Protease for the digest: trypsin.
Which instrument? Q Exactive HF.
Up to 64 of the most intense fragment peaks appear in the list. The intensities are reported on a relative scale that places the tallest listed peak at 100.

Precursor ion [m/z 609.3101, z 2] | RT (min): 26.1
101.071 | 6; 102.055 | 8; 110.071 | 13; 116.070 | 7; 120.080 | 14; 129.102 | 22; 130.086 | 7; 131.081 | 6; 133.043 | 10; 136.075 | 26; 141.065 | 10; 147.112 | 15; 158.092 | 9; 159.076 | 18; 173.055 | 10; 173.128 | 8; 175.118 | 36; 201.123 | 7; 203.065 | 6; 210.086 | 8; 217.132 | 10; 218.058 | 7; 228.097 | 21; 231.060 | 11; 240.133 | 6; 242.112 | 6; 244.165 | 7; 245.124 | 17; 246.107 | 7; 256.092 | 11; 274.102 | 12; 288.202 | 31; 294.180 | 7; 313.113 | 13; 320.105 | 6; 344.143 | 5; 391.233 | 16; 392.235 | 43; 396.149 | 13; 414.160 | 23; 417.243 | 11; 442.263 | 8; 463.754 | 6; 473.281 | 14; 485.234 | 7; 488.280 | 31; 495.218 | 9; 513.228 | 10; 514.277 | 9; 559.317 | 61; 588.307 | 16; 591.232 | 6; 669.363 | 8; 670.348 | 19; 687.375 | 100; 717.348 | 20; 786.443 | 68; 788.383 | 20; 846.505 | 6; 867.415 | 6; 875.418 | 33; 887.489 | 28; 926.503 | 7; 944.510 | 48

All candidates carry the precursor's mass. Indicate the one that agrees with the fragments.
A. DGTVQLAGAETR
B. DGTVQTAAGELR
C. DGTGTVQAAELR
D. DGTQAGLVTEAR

Option C: DGTGTVQAAELR.

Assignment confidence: high
Fragment assignments: 101.071 Imm-Q, 102.055 Imm-E, 131.081 int(GT-CO), 141.065 int(GT-H2O), 158.092 y1-NH3+, 159.076 int(GT), 173.055 b2+, 173.128 int(TV-CO), 175.118 y1+, 201.123 int(TV), 246.107 a3+, 256.092 b3-H2O+, 274.102 b3+, 288.202 y2+, 313.113 b4-H2O+, 414.160 b5-H2O+, 417.243 y3+, 463.754 y9-H2O++, 488.280 y4+, 513.228 b6-H2O+, 514.277 y10-H2O++, 559.317 y5+, 669.363 y6-H2O+, 670.348 y6-NH3+, 687.375 y6+, 786.443 y7+, 887.489 y8+, 926.503 y9-H2O+, 944.510 y9+